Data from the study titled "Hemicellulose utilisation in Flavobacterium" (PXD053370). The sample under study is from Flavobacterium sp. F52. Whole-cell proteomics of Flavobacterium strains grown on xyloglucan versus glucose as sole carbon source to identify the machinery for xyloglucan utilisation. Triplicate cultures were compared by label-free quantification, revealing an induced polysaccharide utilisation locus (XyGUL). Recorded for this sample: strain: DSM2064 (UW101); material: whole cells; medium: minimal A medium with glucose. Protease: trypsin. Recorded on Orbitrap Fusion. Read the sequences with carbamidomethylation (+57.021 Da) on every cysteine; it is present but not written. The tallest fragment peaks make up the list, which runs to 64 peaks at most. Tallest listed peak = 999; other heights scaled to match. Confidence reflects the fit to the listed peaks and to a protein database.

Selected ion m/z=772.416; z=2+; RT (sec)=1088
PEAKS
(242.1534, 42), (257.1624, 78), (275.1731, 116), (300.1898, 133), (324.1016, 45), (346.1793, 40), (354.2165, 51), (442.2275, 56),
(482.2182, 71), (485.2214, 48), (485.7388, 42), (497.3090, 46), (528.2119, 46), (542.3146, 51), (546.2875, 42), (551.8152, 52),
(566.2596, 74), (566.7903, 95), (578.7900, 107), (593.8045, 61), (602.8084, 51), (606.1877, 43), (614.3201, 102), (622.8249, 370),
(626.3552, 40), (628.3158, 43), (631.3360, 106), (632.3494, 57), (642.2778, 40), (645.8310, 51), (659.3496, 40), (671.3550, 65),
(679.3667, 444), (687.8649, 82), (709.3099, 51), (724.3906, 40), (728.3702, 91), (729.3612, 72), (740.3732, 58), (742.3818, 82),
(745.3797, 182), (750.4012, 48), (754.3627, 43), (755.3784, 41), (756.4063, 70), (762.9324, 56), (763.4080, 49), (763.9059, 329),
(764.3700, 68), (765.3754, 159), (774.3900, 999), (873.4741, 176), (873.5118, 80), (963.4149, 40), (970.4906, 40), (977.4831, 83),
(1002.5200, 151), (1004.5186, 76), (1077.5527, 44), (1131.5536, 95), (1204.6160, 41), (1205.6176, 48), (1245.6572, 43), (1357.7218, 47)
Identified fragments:
y2+ 275.1731
b3+ 300.1898
b5+ 542.3146
b10++ 578.7900
y10++ 622.8249
y5+ 631.3360
b6+ 671.3550
y11++ 679.3667
y6+ 745.3797
p-H2O++ 763.4080
p-NH3++ 763.9059
y7+ 873.4741
y8+ 1002.5200
y9+ 1131.5536
y11+ 1357.7218
Sequence: SVLLEEKNNEIQK
Confidence in the match: high, 99%
Lower-ranked matches: none found
Modifications: none | Calculated monoisotopic mass: 1542.8253 Da | Precursor neutral mass: 1542.817 Da